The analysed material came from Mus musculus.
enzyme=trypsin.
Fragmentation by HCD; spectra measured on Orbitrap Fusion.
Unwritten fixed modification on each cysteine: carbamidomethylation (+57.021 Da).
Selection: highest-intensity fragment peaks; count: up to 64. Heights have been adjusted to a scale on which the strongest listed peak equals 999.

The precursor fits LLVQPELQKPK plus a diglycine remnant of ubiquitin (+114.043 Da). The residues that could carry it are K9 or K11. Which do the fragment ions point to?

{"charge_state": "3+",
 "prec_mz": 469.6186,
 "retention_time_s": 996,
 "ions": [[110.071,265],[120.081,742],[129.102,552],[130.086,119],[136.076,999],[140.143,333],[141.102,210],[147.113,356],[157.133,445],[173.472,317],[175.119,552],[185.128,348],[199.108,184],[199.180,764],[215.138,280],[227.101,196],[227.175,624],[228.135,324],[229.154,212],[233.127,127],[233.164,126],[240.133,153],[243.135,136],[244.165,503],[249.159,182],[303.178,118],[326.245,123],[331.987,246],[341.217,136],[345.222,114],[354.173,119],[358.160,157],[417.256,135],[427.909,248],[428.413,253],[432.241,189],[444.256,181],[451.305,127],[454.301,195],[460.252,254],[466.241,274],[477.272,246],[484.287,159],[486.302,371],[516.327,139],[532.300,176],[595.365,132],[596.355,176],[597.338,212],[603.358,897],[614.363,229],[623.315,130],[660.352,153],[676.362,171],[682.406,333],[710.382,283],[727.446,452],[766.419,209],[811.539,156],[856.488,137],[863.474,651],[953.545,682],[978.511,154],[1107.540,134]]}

The modified residue is K9: LLVQPELQK[+114.0429]PK. The modification must be on K9, not on K11, to fit y1 at 147.113 and y2 at 244.165.

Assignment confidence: 99%
Peak labels: 147.113 [y1 +K]; 244.165 [y2 +P]; 486.302 [y3 +K[+114.0429]]; 614.363 [y4 +Q]; 727.446 [y5 +L]; 856.488 [y6 +E]; 953.545 [y7 +P]; 477.272 [y7^2]; 227.175 [b2 +LL]; 326.245 [b3 +V]; 454.301 [b4 +Q]; 129.102 [y1-H2O]; 130.086 [y1-NH3]; 596.355 [y4-H2O]; 597.338 [y4-NH3]; 532.300 [y8-H2O^2]; 199.180 [a2]; 341.217 [internal LVQ]; 484.287 [internal LQK[+114.0429]]; 710.382 [internal PELQK[+114.0429]]